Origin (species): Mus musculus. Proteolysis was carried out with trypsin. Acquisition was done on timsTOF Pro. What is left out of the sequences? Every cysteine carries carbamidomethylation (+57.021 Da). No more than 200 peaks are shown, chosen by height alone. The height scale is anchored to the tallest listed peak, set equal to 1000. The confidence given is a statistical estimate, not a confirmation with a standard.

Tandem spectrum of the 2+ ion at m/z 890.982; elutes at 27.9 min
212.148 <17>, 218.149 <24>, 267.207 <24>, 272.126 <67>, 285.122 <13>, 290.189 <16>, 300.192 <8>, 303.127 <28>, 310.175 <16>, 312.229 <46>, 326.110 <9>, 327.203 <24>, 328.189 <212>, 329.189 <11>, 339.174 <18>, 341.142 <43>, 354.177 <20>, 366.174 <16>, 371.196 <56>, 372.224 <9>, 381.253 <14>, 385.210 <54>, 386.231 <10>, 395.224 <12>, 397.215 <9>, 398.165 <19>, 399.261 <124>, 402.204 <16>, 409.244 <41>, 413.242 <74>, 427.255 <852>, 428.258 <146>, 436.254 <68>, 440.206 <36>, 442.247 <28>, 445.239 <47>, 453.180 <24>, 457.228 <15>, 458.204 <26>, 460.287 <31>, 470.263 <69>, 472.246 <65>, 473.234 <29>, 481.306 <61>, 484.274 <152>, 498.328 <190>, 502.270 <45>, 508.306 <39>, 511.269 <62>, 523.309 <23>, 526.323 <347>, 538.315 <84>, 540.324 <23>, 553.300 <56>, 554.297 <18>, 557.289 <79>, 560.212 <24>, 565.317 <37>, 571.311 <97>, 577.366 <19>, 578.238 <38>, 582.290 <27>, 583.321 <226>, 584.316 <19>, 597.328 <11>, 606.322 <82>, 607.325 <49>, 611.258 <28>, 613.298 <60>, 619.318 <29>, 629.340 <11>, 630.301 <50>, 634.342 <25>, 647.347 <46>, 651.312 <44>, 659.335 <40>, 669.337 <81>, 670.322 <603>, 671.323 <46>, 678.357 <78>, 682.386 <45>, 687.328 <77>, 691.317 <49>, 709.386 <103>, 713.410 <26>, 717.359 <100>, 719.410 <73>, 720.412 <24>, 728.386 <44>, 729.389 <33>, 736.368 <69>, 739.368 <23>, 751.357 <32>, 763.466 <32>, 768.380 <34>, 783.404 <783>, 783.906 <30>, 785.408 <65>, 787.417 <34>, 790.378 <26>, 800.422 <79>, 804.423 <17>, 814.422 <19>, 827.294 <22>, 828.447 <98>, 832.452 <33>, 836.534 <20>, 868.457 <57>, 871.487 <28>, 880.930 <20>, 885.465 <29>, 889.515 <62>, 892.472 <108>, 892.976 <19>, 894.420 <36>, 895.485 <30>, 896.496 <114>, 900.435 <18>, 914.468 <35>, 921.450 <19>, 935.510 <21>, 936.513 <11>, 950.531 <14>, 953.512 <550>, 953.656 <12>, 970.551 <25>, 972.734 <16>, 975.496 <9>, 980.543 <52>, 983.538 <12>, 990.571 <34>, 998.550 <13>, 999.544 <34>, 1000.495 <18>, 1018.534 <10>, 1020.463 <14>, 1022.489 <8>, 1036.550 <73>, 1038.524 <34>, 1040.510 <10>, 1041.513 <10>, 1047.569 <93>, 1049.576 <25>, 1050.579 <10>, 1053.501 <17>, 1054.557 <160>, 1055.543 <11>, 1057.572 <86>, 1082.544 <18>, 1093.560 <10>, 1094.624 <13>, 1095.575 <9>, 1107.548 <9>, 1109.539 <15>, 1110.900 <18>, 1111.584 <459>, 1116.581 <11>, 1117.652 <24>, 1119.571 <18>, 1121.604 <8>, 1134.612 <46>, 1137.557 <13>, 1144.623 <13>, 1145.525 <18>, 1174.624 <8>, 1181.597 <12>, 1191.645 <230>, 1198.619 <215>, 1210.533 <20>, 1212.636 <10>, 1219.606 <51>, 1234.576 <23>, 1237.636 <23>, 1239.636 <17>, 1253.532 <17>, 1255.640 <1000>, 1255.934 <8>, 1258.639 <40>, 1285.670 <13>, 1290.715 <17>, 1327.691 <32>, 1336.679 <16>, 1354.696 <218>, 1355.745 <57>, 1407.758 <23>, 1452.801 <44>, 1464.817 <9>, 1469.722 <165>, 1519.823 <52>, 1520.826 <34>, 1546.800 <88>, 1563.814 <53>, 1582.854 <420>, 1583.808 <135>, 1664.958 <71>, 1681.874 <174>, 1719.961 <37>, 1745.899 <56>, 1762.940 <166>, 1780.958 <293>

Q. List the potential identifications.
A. VVLDVGSGTGILSM[+15.9949]FAAK
Est. probability: 99%

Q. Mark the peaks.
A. y2 at 218.149, int(DVG) at 272.126, int(GSGT) at 303.127, b3 at 312.229, int(VLD) at 328.189, int(VLD) M+1 at 329.189, int(LDVG) at 385.210, a4 at 399.261, b4-H2O at 409.244, b4 at 427.255, b4 M+1 at 428.258, y4 at 436.254, int(SM[+15.9949]FA) at 453.180, a5 at 498.328, b5-H2O at 508.306, b5 at 526.323, y6-CH4SO at 606.322, y6-CH4SO M+1 at 607.325, y13-H2O++ at 619.318, y14-NH3++ at 669.337, y6 at 670.322, y6 M+1 at 671.323, b8-H2O at 709.386, y7-CH4SO at 719.410, y7-CH4SO M+1 at 720.412, y7 at 783.404, b9 at 828.447, y17-H2O++ at 832.452, b10 at 885.465, y9-CH4SO at 889.515, y8 at 896.496, y9-H2O at 935.510, y9-H2O M+1 at 936.513, y9 at 953.512, a11 at 970.551, b11-H2O at 980.543, b11 at 998.550, y10-H2O at 1036.550, y10 at 1054.557, y11-H2O at 1093.560, y11 at 1111.584, y12-CH4SO at 1134.612, y12-NH3 at 1181.597, y12 at 1198.619, y13-H2O at 1237.636, y13 at 1255.640, b14-H2O at 1327.691, y14-H2O at 1336.679, y14 at 1354.696, y15 at 1469.722, b16 at 1563.814, y17 at 1681.874, parent at 1780.958

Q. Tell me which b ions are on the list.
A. b3, b4, b5, b9, b10, b11 and b16.

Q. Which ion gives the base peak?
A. Identity of m/z 1255.640: y13 - the last 13 residues (GSGTGILSMFAAK), charge 1+.

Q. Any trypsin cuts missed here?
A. No missed sites.